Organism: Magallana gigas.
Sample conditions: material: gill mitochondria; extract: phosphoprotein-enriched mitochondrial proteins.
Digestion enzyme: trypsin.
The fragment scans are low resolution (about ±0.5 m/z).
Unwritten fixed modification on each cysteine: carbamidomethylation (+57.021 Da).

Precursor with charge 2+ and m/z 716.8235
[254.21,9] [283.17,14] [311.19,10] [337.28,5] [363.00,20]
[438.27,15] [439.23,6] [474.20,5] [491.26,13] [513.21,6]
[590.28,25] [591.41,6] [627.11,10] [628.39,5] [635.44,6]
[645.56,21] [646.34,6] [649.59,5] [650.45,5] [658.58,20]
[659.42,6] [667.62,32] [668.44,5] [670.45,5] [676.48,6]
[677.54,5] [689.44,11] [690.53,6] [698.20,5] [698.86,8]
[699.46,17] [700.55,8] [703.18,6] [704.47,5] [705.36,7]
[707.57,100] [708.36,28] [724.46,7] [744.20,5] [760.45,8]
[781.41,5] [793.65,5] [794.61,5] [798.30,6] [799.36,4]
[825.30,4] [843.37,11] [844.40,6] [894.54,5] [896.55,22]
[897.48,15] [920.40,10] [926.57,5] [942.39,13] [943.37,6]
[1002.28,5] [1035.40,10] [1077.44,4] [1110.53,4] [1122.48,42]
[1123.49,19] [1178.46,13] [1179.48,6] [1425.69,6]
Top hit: YFSDCAVVQESK [confident]
PTMs: only the fixed ones
Chemical formula: C62H93N15O22S
Monoisotopic mass: 1431.6340 Da
Explained intensity: 49%
Bonds covered: 9 of 11
Neutral mass: 1431.632 Da
Order taken from the database: E10-K12
Assigned peaks: 283.17 -> a_2 | 311.19 -> b_2 | 363.00 -> y_3 | 474.20 -> y_4-NH3 | 491.26 -> y_4 | 513.21 -> b_4 | 590.28 -> y_5 | 591.41 -> y_5 isotope | 635.44 -> y_11++ | 689.44 -> y_6 | 690.53 -> y_6 isotope | 707.57 -> precursor-H2O++ | 744.20 -> b_6 | 760.45 -> y_7 | 825.30 -> b_7-H2O | 843.37 -> b_7 | 844.40 -> b_7 isotope | 920.40 -> y_8 | 942.39 -> b_8 | 943.37 -> b_8 isotope | 1035.40 -> y_9 | 1122.48 -> y_10 | 1123.49 -> y_10 isotope